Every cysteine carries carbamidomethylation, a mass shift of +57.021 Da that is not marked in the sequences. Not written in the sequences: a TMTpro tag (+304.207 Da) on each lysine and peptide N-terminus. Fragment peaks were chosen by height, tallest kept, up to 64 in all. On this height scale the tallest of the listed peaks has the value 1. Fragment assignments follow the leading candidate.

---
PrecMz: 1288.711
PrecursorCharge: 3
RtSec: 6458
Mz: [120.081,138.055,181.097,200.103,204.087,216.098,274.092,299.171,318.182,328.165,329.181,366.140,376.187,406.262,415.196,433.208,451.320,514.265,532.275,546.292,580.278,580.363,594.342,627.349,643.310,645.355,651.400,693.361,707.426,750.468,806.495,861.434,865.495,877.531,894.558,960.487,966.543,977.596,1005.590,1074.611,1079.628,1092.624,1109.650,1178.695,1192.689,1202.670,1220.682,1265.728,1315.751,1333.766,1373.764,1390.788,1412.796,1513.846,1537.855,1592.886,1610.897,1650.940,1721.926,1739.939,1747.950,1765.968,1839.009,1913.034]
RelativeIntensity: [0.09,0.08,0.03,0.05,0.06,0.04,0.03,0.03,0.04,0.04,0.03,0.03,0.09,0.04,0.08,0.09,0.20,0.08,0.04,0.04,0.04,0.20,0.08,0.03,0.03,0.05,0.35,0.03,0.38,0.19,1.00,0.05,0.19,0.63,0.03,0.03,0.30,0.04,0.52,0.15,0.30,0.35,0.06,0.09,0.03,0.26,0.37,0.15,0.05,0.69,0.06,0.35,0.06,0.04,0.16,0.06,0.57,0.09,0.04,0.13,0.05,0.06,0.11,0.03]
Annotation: 120.081 = Imm-F, 200.103 = internal AQ, 216.098 = internal QS, 299.171 = internal VAQ, 318.182 = internal IGF, 329.181 = internal SQI, 376.187 = internal FID, 406.262 = b1, 415.196 = internal AQSQ, 433.208 = internal GFID, 451.320 = y1, 532.275 = internal PTFSV, 580.363 = y2, 594.342 = b3, 651.400 = y3, 707.426 = b4, 750.468 = y4, 806.495 = b5, 865.495 = y5, 877.531 = b6, 966.543 = y6, 977.596 = a7, 1005.590 = b7, 1074.611 = b8-H2O, 1079.628 = y7, 1092.624 = b8, 1178.695 = y8, 1192.689 = a9, 1202.670 = b9-H2O, 1220.682 = b9, 1265.728 = y9, 1315.751 = b10-H2O, 1333.766 = b10, 1373.764 = b11-NH3, 1390.788 = b11, 1412.796 = y10, 1513.846 = y11, 1537.855 = b12, 1592.886 = y12-H2O, 1610.897 = y12, 1650.940 = b13, 1721.926 = y13-H2O, 1739.939 = y13, 1747.950 = b14-H2O, 1765.968 = b14, 1839.009 = y14, 1913.034 = b15
Possible peptides:
  TSTLVAQSQIGFIDFIVEPTFSVLTDVAEK (0.99)
Monoisotopic mass: 3863.1105 Da
Intensity explained: 92%
Protein: Dual specificity calcium/calmodulin-dependent 3',5'-cyclic nucleotide phosphodiesterase 1B (Pde1b, Q01066)
Location: 412-441
Species: Rattus norvegicus
Measured neutral mass: 3863.111 Da
Order not fixed by the main ion series: S2-T3

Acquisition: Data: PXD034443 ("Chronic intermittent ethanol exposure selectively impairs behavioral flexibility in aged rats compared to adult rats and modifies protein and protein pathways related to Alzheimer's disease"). Taxon: Rattus norvegicus. Experimental condition: material: hippocampus; time: young adult (8 weeks old at start); tmt mix: ethanol gavage and water gavage rats; fraction: 10. The peptides result from digestion with trypsin. Instrument | Q Exactive HF.